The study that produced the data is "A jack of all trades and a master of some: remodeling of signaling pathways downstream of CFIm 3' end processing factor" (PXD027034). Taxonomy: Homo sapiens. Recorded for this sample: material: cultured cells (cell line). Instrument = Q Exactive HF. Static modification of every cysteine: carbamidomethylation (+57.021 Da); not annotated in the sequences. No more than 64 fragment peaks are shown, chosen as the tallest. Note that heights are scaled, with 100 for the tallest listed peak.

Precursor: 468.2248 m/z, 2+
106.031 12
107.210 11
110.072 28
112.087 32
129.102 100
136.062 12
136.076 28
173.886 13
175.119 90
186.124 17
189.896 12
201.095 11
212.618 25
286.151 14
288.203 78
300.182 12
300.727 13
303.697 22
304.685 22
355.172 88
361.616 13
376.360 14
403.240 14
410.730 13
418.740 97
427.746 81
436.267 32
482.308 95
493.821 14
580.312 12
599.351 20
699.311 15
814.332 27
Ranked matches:
1) (ac)-MS(ph)LPPIR, 0.85
2) VS(ph)EGPPLR isolated at M+1, 0.15
Bond coverage: 3 of 6 | Protein match: Zinc finger and BTB domain-containing protein 32 (ZBTB32, Q9Y2Y4) | Location: 1-7 | Species: Homo sapiens | Order not fixed by the main ion series: M1-L3
Interpreted peaks, taking the likeliest candidate: 482.308 is y4, 175.119 is y1, 288.203 is y2, 112.087 is R-NH3 immonium